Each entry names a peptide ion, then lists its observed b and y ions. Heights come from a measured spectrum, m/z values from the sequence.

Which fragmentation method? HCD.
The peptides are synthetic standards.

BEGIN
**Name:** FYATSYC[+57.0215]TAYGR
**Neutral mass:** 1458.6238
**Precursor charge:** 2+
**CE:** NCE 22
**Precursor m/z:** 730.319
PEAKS
    175.119,0.03 <y1>
    232.140,0.13 <y2>
    311.139,0.65 <b2>
    382.176,0.34 <b3>
    395.204,0.11 <y3>
    466.241,0.08 <y4>
    483.224,0.14 <b4>
    489.211,0.03 <y8++>
    539.735,0.05 <y9++>
    567.289,0.12 <y5>
    570.256,0.06 <b5>
    575.253,0.24 <y10++>
    656.785,0.13 <y11++>
    727.319,0.37 <y6>
    733.319,0.05 <b6>
    890.383,0.36 <y7>
    977.415,0.57 <y8>
    1078.462,0.64 <y9>
    1149.499,1.00 <y10>
    1228.498,0.03 <b10>
    1312.563,0.04 <y11>
END

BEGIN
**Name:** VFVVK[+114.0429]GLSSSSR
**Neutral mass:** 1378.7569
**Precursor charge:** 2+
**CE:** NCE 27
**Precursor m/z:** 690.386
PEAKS
    175.119,0.22 <y1>
    247.144,0.49 <b2>
    346.213,0.35 <b3>
    436.215,0.10 <y4>
    468.249,0.18 <y8++>
    517.783,0.35 <y9++>
    523.247,0.29 <y5>
    567.317,0.43 <y10++>
    636.331,0.11 <y6>
    640.852,0.13 <y11++>
    687.419,0.16 <b5>
    693.353,1.00 <y7>
    857.524,0.15 <b7>
    935.490,0.67 <y8>
    1034.559,0.49 <y9>
    1133.627,0.24 <y10>
END

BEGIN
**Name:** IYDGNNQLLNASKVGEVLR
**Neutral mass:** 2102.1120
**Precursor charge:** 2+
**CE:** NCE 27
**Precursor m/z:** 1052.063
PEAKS
    175.119,0.19 <y1>
    277.155,0.04 <b2>
    288.203,0.11 <y2>
    387.271,0.17 <y3>
    392.182,0.03 <b3>
    516.314,0.06 <y4>
    563.246,0.06 <b5>
    573.336,0.68 <y5>
    672.404,0.42 <y6>
    677.289,0.10 <b6>
    713.922,0.05 <y13++>
    770.944,0.15 <y14++>
    800.499,0.15 <y7>
    805.348,0.18 <b7>
    827.965,0.10 <y15++>
    856.476,0.93 <y16++>
    887.531,0.43 <y8>
    913.990,0.59 <y17++>
    918.432,0.14 <b8>
    958.568,0.42 <y9>
    995.521,0.34 <y18++>
    1031.516,0.08 <b9>
    1072.611,1.00 <y10>
    1145.559,0.04 <b10>
    1185.695,0.79 <y11>
    1216.596,0.09 <b11>
    1298.779,0.48 <y12>
    1426.838,0.19 <y13>
    1530.791,0.13 <b14>
    1540.881,0.10 <y14>
    1815.924,0.02 <b17>
    1826.972,0.03 <y17>
    1929.008,0.04 <b18>
END

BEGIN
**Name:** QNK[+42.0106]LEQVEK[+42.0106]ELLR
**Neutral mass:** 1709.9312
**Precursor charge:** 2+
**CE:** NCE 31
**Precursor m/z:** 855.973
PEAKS
    175.119,0.15 <y1>
    401.287,0.06 <y3>
    413.214,0.05 <b3>
    526.298,0.29 <b4>
    530.330,0.06 <y4>
    655.341,0.05 <b5>
    700.435,0.13 <y5>
    829.478,0.34 <y6>
    928.546,0.31 <y7>
    1056.605,0.40 <y8>
    1185.647,1.00 <y9>
    1298.731,0.80 <y10>
END

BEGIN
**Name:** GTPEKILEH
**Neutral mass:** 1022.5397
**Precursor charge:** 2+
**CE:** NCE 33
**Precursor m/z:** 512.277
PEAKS
    156.077,0.41 <y1>
    159.076,0.09 <b2>
    285.119,0.06 <y2>
    398.203,0.09 <y3>
    433.243,1.00 <y7++>
    483.766,0.03 <y8++>
    511.287,0.09 <y4>
    626.351,0.02 <b6>
    639.382,0.16 <y5>
    768.425,0.13 <y6>
    865.478,0.22 <y7>
END

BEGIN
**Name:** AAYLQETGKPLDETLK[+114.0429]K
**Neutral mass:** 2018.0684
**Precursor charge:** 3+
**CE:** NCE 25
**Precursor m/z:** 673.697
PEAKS
    143.081,0.06 <b2>
    147.113,0.08 <y1>
    306.145,0.56 <b3>
    389.251,0.07 <y2>
    419.229,0.12 <b4>
    502.335,0.05 <y3>
    529.298,0.15 <y8++>
    547.287,0.06 <b5>
    593.346,0.06 <y9++>
    603.382,0.07 <y4>
    621.856,0.20 <y10++>
    672.380,0.39 <y11++>
    676.330,0.09 <b6>
    732.425,0.10 <y5>
    736.901,0.67 <y12++>
    800.931,1.00 <y13++>
    847.452,0.11 <y6>
    857.473,0.76 <y14++>
    939.004,0.45 <y15++>
    962.494,0.05 <b9>
    974.523,0.11 <y16++>
    1057.589,0.35 <y8>
END

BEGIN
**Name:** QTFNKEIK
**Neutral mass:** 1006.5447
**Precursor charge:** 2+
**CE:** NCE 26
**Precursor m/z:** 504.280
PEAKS
    147.113,1.00 <y1>
    230.114,0.17 <b2>
    260.197,0.42 <y2>
    440.250,0.25 <y7++>
    517.334,0.17 <y4>
    631.377,0.08 <y5>
    748.362,0.17 <b6>
    778.446,0.58 <y6>
    861.446,0.33 <b7>
    879.493,0.08 <y7>
END

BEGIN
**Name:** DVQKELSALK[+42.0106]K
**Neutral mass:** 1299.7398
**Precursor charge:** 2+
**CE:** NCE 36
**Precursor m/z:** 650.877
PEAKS
    147.113,0.28 <y1>
    215.103,0.40 <b2>
    317.218,1.00 <y2>
    343.161,0.19 <b3>
    430.302,0.25 <y3>
    479.800,0.12 <y8++>
    501.340,0.20 <y4>
    543.830,0.05 <y9++>
    588.372,0.45 <y5>
    593.364,0.06 <y10++>
    600.299,0.24 <b5>
    701.456,0.47 <y6>
    713.383,0.10 <b6>
    830.498,0.65 <y7>
    871.452,0.09 <b8>
    958.593,0.50 <y8>
    984.536,0.08 <b9>
    1086.652,0.14 <y9>
END

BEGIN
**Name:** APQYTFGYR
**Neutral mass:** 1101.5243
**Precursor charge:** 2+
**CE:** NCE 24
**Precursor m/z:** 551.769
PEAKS
    169.097,0.12 <b2>
    175.119,0.02 <y1>
    297.156,0.05 <b3>
    322.164,0.01 <y5++>
    338.182,0.01 <y2>
    395.204,0.08 <y3>
    460.219,0.05 <b4>
    467.725,0.08 <y7++>
    516.251,1.00 <y8++>
    542.272,0.11 <y4>
    561.267,0.03 <b5>
    643.320,0.16 <y5>
    806.383,0.22 <y6>
    934.442,0.18 <y7>
END

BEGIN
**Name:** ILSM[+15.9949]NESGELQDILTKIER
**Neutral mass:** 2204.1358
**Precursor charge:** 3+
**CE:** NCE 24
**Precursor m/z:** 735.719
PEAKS
    175.119,0.02 <y1>
    227.175,0.30 <b2>
    304.162,0.02 <y2>
    314.207,0.05 <b3>
    417.246,0.03 <y3>
    436.782,0.03 <y7++>
    461.243,0.02 <b4>
    494.295,0.01 <y8++>
    545.341,0.02 <y4>
    558.325,0.02 <y9++>
    575.286,0.02 <b5>
    614.867,0.05 <y10++>
    646.388,0.05 <y5>
    679.388,0.02 <y11++>
    704.328,0.03 <b6>
    707.899,0.11 <y12++>
    751.415,0.30 <y13++>
    759.472,0.06 <y6>
    815.936,0.10 <y14++>
    872.556,0.03 <y7>
    872.957,0.28 <y15++>
    946.475,0.10 <y16++>
    977.424,0.03 <b9>
    987.583,0.05 <y8>
    989.991,1.00 <y17++>
    1046.533,0.07 <y18++>
    1115.642,0.03 <y9>
    1228.726,0.01 <y10>
    1333.594,0.01 <b12>
END

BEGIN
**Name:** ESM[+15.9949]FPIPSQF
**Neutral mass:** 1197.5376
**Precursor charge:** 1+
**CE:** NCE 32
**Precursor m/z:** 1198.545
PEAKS
    166.086,0.01 <y1>
    294.145,0.19 <y2>
    364.117,0.38 <b3>
    381.177,0.13 <y3>
    478.230,1.00 <y4>
    511.186,0.13 <b4>
    591.314,0.03 <y5>
    608.238,0.14 <b5>
    688.366,0.09 <y6>
    721.323,0.04 <b6>
    835.435,0.03 <y7>
END

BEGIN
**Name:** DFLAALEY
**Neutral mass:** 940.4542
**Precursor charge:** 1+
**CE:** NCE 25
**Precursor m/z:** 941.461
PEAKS
    263.103,0.10 <b2>
    311.124,0.07 <y2>
    376.187,0.29 <b3>
    424.208,0.05 <y3>
    447.224,0.45 <b4>
    495.245,0.05 <y4>
    518.261,1.00 <b5>
    566.282,0.04 <y5>
    631.345,0.50 <b6>
    679.366,0.02 <y6>
    760.388,0.23 <b7>
END